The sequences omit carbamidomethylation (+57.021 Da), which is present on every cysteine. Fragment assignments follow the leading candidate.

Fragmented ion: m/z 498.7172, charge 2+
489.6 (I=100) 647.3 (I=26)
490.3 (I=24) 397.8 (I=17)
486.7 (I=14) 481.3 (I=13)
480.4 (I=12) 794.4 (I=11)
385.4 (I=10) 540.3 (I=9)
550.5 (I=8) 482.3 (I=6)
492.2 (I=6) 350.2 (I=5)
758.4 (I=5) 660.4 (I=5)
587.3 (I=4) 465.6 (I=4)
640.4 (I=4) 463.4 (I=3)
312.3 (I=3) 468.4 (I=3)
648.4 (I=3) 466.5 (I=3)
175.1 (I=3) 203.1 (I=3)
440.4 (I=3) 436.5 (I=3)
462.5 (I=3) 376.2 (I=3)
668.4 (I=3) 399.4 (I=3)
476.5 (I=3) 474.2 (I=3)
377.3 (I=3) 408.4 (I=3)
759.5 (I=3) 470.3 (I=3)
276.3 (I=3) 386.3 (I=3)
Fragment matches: 550.5 [y5], 647.3 [y6], 794.4 [y7], 397.8 [y7++], 203.1 [b2], 350.2 [b3], 175.1 [a2], 489.6 [precursor-H2O++]
Assignment: SDFPNSDSK
Probability correct: 0.99
Mods: none
Molecular formula: C41H61N11O18
Monoisotopic mass: 995.4196 Da
Mass error: +0.2 ppm
Share of listed intensity explained: 51%
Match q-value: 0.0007
Order taken from the database: S1-D2, N5-K9

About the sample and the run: Sample from Magallana gigas. Conditions of this sample: material: gill mitochondria; extract: phosphoprotein-enriched mitochondrial proteins. The digesting enzyme was trypsin. Fragment masses are of low resolution, good to about 0.5 m/z.